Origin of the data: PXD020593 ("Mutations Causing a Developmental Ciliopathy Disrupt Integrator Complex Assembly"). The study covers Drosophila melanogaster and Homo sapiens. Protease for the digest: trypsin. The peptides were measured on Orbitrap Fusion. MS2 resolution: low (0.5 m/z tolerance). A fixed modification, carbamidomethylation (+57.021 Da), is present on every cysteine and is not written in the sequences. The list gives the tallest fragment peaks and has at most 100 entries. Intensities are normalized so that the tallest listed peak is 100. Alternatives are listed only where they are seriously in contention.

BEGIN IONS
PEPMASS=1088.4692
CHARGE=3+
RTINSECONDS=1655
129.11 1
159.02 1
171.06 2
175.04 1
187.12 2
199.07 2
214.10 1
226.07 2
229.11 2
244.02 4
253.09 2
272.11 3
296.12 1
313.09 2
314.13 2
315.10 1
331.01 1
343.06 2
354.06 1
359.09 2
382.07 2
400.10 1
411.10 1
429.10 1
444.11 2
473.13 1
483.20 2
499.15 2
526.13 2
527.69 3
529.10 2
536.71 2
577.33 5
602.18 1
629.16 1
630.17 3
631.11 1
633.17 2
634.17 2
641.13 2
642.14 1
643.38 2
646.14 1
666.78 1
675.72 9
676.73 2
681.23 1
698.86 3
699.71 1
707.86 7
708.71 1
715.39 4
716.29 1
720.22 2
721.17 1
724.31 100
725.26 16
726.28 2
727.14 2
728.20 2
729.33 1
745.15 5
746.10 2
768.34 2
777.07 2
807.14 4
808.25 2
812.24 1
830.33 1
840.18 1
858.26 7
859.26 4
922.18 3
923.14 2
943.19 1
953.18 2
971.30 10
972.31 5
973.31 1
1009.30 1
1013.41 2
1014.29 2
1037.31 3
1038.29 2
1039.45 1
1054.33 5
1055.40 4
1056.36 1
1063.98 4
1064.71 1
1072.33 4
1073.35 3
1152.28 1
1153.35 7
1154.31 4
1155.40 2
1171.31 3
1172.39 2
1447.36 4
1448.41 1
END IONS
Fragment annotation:
b2 253.09
y2 272.11
b5 630.17
b5 isotope 631.11
y12++ 675.72
b12++ 707.86
y6 720.22
y6 isotope 721.17
y13++ 724.31
b6 745.15
b6 isotope 746.10
y7 807.14
y7 isotope 808.25
b7 858.26
b7 isotope 859.26
y8 922.18
y8 isotope 923.14
b8 971.30
b8 isotope 972.31
y9 1037.31
y9 isotope 1038.29
b9-H2O 1054.33
b9-H2O isotope 1055.40
b9 1072.33
b9 isotope 1073.35
b10-H2O 1153.35
b10-H2O isotope 1154.31
y13 1447.36
y13 isotope 1448.41
Call: DHTEFDLLTVNESSVEPPTDDDSSCNSPR
Certainty: 99%
Runners-up: none
Chemical formula: C133H203N37O57S | Calculated monoisotopic mass: 3262.3844 Da | Precursor mass error: +0.4 ppm | Intensity explained: 61% | Bond coverage: 14 of 28 | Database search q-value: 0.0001 | Protein: Eukaryotic translation initiation factor 3 subunit D-1 (eIF3d1, Q9VCK0) | Location: 288-316 | Precursor neutral mass: 3262.386 Da | Residues the ladder does not order: D1-H2, T3-F5, V10-E12, S13-E16, P18-D20, S24-S27, P28-R29